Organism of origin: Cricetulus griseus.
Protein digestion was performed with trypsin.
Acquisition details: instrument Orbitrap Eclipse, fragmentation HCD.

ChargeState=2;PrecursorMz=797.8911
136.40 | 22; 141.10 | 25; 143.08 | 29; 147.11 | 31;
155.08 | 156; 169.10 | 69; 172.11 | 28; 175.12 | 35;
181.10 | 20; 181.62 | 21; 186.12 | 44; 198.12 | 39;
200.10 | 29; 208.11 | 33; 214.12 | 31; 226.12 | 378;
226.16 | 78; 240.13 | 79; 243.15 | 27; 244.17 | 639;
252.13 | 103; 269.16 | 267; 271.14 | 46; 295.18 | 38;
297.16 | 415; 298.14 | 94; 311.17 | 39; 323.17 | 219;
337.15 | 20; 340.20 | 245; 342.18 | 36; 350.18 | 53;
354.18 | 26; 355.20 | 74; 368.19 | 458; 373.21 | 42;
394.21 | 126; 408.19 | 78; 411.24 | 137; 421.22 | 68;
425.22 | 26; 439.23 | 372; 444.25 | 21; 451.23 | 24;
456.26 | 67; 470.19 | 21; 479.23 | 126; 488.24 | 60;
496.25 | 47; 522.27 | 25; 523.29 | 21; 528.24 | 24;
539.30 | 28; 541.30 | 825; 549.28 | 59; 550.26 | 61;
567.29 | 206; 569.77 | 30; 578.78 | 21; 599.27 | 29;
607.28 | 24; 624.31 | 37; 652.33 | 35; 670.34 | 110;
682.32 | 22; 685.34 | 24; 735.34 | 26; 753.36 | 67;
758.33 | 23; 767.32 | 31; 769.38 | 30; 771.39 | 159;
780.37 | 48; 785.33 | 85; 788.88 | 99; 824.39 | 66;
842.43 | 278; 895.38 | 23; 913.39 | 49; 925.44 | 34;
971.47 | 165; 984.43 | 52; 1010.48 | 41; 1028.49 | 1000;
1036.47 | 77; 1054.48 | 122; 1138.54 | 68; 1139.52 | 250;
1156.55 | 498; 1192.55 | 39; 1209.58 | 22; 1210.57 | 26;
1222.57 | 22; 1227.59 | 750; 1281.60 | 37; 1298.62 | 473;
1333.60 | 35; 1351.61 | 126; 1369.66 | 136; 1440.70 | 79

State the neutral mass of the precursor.
It is 1593.768 Da, since (m/z − 1.00728) × 2 gives that value.

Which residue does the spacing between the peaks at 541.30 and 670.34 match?
A residue mass of 129.04, that of glutamate (E), matches the observed gap of 129.04.

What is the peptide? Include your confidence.
GPAAAAQGEATEPAEPK (confident)

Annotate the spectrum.
ion	m/z
internal PA-CO	141.10
internal AA	143.08
y1	147.11
b2	155.08
internal PA	169.10
internal AQ-CO	172.11
a3	198.12
internal AQ	200.10
b3-H2O	208.11
internal AAA	214.12
b3	226.12
y2-H2O	226.16
internal PAA	240.13
y2	244.17
a4	269.16
internal AAQ	271.14
b4	297.16
internal EPA	298.14
internal PAAA	311.17
a5	340.20
internal AAAQ	342.18
b5-H2O	350.18
y3-H2O	355.20
b5	368.19
y3	373.21
a6	411.24
b6-H2O	421.22
b6	439.23
y4	444.25
y5-H2O	523.29
a7	539.30
y5	541.30
b7-H2O	549.28
b7-NH3	550.26
b7	567.29
y11-H2O^2	569.77
y11^2	578.78
b8-NH3	607.28
b8	624.31
y6-H2O	652.33
y6	670.34
y14^2	685.34
b9-H2O	735.34
b9	753.36
y16^2	769.38
y7	771.39
parent-H2O^2	788.88
b10	824.39
y8	842.43
b11	925.44
y9	971.47
y10-H2O	1010.48
y10	1028.49
b12-H2O	1036.47
b12	1054.48
y11-H2O	1138.54
y11-NH3	1139.52
y11	1156.55
y12-H2O	1209.58
y12-NH3	1210.57
b14	1222.57
y12	1227.59
y13-NH3	1281.60
y13	1298.62
b15-H2O	1333.60
b15	1351.61
y14	1369.66
y15	1440.70

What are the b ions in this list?
b2, b3, b4, b5, b6, b7, b8, b9, b10, b11, b12, b14 and b15.

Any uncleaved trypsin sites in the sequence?
Missed cleavages: none.

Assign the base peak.
mz=1028.49; ion=y10; description=the last 10 residues (GEATEPAEPK), charge 1+

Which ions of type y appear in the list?
y1, y2, y3, y4, y5, y6, y7, y8, y9, y10, y11, y12, y13, y14, y15 and y16.